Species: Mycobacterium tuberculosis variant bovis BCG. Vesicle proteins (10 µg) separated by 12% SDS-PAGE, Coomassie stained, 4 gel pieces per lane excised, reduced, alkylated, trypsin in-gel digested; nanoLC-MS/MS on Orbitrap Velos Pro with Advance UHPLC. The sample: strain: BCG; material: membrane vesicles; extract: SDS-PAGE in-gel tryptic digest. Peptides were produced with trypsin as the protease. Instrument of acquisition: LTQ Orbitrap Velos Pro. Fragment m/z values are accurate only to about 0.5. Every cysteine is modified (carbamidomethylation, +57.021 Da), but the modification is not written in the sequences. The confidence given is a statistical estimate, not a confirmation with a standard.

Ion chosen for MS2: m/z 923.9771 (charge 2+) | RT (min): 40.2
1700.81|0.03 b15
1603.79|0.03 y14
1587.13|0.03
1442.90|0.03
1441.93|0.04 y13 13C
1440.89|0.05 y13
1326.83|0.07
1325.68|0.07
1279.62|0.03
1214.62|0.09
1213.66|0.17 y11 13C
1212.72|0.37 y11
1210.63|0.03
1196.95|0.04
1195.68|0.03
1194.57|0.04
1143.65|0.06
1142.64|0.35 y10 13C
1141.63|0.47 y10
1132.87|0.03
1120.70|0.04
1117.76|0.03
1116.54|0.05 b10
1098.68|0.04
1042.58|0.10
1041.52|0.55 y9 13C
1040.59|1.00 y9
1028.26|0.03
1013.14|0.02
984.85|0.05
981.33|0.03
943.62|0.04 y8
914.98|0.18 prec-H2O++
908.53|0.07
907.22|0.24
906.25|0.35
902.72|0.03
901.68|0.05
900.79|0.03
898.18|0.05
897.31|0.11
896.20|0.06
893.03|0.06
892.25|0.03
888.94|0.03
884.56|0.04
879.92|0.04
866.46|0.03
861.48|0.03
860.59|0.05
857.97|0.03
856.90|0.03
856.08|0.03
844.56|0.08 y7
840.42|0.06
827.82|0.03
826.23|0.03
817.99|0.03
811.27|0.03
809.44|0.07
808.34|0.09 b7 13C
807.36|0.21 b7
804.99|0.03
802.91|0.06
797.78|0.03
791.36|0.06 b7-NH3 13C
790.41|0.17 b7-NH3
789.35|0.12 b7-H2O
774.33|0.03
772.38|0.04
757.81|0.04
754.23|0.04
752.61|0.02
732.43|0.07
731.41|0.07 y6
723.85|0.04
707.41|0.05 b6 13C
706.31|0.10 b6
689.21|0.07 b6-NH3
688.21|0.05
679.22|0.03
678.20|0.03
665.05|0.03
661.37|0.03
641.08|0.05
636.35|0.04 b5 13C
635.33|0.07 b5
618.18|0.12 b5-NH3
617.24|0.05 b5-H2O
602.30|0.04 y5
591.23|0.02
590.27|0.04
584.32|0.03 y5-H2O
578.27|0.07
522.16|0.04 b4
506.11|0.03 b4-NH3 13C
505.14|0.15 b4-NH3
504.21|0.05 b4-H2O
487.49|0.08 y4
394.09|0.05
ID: QDYDLATPVIEDLLNK, 0.99
PTMs: none
Formula: C82H131N19O29
Calculated mass: 1845.9360 Da
Precursor error: +2.0 ppm
Explained intensity: 61%
Bonds covered: 12 of 15
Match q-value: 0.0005
Protein: Lipoprotein LprO (lprO, A0A2I7W2R2)
Residues: 235-250
Species: Mycobacterium tuberculosis
Neutral mass: 1845.940 Da
Order taken from the database: Q1-D2, L13-N15